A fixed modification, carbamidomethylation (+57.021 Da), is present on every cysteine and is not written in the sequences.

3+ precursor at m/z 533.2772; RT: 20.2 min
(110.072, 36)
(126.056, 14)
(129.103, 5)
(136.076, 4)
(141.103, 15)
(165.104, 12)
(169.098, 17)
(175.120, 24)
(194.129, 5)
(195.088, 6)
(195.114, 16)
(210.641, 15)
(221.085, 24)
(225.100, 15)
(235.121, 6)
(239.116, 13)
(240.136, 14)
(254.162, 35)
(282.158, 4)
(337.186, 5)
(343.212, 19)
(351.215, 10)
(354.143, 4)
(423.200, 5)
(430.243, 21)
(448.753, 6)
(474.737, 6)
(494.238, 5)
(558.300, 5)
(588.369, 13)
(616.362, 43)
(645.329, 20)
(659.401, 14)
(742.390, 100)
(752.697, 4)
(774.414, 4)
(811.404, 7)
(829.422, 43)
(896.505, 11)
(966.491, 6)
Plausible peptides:
  PPPAAPTHSPSQSPAR	99%
PTMs: none; Chemical formula: C69H108N22O22; Monoisotopic mass: 1596.8009 Da; Error: +5.6 ppm; Species: Homo sapiens
Marked peaks: H immonium at 110.072; internal-PA-CO at 141.103; internal-PA at 169.098; y1 at 175.120; b2 at 195.114; internal-HS at 225.100; internal-TH at 239.116; internal-PAA at 240.136; y3 at 343.212; internal-PTHS at 423.200; y4 at 430.243; y9-H2O²⁺ at 474.737; y5 at 558.300; y6 at 645.329; y7 at 742.390; y8-H2O at 811.404; y8 at 829.422; y9 at 966.491

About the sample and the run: Taxonomy: Homo sapiens. The proteins were cleaved with trypsin. Fragmentation | HCD.